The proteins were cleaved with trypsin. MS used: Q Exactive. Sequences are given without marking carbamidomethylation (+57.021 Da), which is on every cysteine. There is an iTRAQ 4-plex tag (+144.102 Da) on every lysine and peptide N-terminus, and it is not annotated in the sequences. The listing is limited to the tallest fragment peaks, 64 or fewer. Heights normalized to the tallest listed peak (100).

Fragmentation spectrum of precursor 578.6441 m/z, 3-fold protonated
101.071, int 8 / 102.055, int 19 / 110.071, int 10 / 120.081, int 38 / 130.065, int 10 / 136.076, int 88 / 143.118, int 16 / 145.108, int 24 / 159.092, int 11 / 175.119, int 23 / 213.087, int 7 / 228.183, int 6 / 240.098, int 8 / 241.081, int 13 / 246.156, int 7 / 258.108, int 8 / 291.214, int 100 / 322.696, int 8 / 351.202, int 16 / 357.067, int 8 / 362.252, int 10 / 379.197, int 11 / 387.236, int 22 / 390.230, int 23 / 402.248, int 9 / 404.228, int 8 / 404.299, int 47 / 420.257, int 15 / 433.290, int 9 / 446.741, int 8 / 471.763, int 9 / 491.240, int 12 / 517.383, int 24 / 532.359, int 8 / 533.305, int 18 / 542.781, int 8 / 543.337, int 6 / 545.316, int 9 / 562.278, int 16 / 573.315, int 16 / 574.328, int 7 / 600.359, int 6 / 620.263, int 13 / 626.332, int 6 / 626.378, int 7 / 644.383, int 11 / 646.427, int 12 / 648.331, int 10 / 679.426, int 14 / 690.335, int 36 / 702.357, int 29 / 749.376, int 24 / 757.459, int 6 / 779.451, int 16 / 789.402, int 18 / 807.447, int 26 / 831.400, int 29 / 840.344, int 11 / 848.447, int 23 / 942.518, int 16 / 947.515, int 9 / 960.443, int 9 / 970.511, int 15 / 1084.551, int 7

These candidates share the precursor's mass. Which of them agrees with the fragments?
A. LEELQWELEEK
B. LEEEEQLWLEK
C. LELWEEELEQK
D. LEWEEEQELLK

Candidate D: LEWEEEQELLK. The counts of b and y ions that match are 3 for A, 4 for B, 2 for C and 9 for D.

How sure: very high
Matched peaks: 101.071 -> imm. Q, 102.055 -> imm. E, 145.108 -> intact tag, 159.092 -> imm. W, 291.214 -> y1, 387.236 -> b2, 404.299 -> y2, 517.383 -> y3, 545.316 -> a3, 573.315 -> b3, 646.427 -> y4, 702.357 -> b4, 757.459 -> y5-NH3, 831.400 -> b5, 960.443 -> b6